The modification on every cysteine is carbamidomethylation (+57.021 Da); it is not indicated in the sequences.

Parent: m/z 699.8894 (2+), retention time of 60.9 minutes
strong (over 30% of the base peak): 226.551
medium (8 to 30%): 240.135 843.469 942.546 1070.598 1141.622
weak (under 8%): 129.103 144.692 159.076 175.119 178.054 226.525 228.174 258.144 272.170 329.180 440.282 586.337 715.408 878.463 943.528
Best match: ASVAQVQQILGER
Confidence in the match: almost certain, 99%
Modifications: none | Elemental formula: C59H103N19O20 | Theoretical neutral mass: 1397.7627 Da | Precursor error: +1.1 ppm | Matched intensity: 39% | Cleavages seen: 7 of 12 | Protein match: C-factor (FOMPIDRAFT_60839, S8FMK9) | Neutral mass: 1397.764 Da
Peaks accounted for: [(175.12, "y1 +R"), (715.41, "y6"), (843.47, "y7 +Q"), (942.55, "y8 +V"), (1070.60, "y9 +Q"), (1141.62, "y10 +A"), (159.08, "b2 +AS"), (258.14, "b3 +V"), (329.18, "b4 +A"), (240.14, "b3-H2O")]

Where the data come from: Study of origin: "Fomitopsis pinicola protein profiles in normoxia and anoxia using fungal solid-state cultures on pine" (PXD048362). Organism: Fomitopsis pinicola. Digestion was done with trypsin. Mass spectrometer used: Orbitrap Exploris 480.